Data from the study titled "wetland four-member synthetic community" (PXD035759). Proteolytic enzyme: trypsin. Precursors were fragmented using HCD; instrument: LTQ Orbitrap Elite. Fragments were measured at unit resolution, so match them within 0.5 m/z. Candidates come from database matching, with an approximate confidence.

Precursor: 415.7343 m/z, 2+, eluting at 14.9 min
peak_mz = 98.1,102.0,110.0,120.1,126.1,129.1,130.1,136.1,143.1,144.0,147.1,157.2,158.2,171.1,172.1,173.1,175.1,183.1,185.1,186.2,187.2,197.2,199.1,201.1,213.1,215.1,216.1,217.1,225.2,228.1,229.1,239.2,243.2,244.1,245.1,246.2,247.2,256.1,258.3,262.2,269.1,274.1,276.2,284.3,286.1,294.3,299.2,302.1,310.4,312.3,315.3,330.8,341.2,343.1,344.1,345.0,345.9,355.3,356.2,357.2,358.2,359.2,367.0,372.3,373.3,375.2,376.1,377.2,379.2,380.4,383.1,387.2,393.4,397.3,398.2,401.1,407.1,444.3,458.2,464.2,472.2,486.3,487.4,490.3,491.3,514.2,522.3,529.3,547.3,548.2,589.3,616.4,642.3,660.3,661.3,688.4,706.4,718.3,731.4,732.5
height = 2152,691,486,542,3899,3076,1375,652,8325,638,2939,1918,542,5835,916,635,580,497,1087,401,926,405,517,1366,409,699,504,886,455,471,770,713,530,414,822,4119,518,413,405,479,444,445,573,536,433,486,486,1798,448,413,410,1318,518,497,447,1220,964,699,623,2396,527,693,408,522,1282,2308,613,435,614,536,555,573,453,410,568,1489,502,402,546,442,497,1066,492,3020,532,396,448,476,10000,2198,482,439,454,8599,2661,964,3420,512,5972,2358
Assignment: VAIGDEVK
Assignment confidence: confident
PTMs: none; Intensity explained: 54%; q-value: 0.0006; Residues the ladder does not order: none
Ion assignments:
| m/z | ion |
|---|---|
| 129.1 | y1-H2O+ |
| 143.1 | a2+ |
| 147.1 | y1+ |
| 171.1 | b2+ |
| 229.1 | y2-NH3+ |
| 246.2 | y2+ |
| 284.3 | b3+ |
| 330.8 | y6++ |
| 341.2 | b4+ |
| 357.2 | y3-H2O+ or y7-H2O++ |
| 375.2 | y3+ |
| 376.1 | y3+ isotope |
| 490.3 | y4+ |
| 491.3 | y4+ isotope |
| 547.3 | y5+ |
| 548.2 | y5+ isotope |
| 660.3 | y6+ |
| 661.3 | y6+ isotope |
| 731.4 | y7+ |
| 732.5 | y7+ isotope |